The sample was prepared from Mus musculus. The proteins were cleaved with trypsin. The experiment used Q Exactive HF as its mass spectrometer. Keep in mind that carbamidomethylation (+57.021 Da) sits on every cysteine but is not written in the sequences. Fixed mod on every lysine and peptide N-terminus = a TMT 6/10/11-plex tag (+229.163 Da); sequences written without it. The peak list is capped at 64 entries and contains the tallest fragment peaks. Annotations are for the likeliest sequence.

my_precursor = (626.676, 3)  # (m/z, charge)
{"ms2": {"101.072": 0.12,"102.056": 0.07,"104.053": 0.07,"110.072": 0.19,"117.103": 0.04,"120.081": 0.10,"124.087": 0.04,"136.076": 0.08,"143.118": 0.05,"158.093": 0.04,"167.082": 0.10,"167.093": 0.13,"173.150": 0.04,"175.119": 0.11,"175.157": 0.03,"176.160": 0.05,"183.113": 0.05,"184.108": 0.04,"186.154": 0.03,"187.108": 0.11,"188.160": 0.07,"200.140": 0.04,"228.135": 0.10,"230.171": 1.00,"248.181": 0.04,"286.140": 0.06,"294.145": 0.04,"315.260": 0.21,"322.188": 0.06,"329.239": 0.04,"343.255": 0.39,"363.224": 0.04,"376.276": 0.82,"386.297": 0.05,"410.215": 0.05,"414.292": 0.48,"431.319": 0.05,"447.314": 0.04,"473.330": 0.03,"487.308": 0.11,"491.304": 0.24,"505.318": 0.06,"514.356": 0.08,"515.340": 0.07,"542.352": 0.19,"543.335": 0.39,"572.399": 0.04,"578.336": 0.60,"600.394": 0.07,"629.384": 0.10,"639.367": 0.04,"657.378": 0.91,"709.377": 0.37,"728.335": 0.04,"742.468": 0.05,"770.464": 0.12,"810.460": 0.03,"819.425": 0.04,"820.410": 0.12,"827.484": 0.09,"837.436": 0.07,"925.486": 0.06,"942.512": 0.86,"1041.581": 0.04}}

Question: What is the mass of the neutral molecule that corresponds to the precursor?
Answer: Multiplying (m/z − 1.00728) by 3 gives a neutral mass of 1877.006 Da.

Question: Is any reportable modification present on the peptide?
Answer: None to report.

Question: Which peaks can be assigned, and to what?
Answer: 376.28: y(1) +K, 491.30: y(2) +D, 578.34: y(3) +S, 709.38: y(4) +M, 837.44: y(5) +Q, 343.26: b(1) +I, 414.29: b(2) +A, 543.34: b(3) +E, 657.38: b(4) +N, 770.46: b(5) +L, 827.48: b(6) +G, 942.51: b(7) +D, 1041.58: b(8) +V, 819.43: y(5)-H2O, 820.41: y(5)-NH3, 410.22: y(5)-H2O 2+, 639.37: b(4)-H2O, 810.46: b(6)-NH3, 925.49: b(7)-NH3, 315.26: a(1), 386.30: a(2), 515.34: a(3), 629.38: a(4), 742.47: a(5), 200.14: internal NL-CO, 228.14: internal NL, 286.14: internal LGD, 101.07: immonium Q, 102.06: immonium E, 104.05: immonium M, 230.17: tag ion

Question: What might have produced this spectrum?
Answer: IAENLGDVQMSDK
Reliability: very high, 99%

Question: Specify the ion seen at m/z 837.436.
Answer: The peak at m/z 837.436 is the ion y(5), which here means the last 5 residues (QMSDK), charge 1+.

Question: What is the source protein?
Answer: Mitochondrial disaggregase (Clpb, Q60649), residues 491 to 503.